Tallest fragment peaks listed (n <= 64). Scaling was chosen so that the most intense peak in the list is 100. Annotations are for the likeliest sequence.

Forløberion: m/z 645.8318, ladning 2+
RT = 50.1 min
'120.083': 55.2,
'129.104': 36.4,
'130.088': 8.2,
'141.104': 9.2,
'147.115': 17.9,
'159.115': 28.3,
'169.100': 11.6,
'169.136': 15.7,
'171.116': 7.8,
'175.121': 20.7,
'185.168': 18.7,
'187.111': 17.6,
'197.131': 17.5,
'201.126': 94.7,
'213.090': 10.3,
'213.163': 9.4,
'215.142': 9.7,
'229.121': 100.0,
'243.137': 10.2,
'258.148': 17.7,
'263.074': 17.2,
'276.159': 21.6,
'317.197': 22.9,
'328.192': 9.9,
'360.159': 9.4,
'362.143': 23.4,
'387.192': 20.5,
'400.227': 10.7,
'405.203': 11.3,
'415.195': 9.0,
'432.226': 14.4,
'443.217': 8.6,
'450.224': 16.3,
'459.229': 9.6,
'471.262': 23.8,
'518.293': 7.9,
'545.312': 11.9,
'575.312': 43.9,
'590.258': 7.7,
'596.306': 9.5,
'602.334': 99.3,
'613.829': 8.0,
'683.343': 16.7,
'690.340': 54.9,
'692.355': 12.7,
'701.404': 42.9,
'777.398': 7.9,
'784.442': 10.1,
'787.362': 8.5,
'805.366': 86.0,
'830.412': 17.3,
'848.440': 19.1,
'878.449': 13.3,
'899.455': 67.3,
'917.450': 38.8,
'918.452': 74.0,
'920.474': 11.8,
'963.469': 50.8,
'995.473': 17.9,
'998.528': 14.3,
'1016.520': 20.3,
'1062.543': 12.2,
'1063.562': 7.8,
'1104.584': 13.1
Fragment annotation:
  175.121 y1 +R
  317.197 y3 +AA
  432.226 y4 +D
  545.312 y5 +L
  602.334 y6 +G
  701.404 y7 +V
  848.440 y8 +M(ox)
  963.469 y9 +D
  1062.543 y10 +V
  229.121 b2 +DL
  328.192 b3 +V
  443.217 b4 +D
  590.258 b5 +M(ox)
  415.195 y4-NH3
  784.442 y8-CH4SO
  201.126 a2
  613.829 precursor-CH4SO++
  362.143 int. VDM(ox)
ID: DLVDM(ox)VGLDAAR
Posterior probability: 0.99
PTMs: oxidation on M5 | Chemical formula: C53H91N15O20S | Matched intensity: 36% | Backbone bonds with an ion: 9 of 11 | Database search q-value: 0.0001 | Protein match: Arginine--tRNA ligase (argS, A0A2X0RJB0) | Position in protein: 396-407 | Order not shown by the fragments: D1-L2

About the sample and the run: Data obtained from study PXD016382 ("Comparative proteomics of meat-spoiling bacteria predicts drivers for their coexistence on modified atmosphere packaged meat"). Sample details: material: bacterial cells; medium: meat simulation medium; time: exponential growth phase. Protein cleavage by trypsin. MS instrument: Q Exactive HF-X | fragmentation: HCD.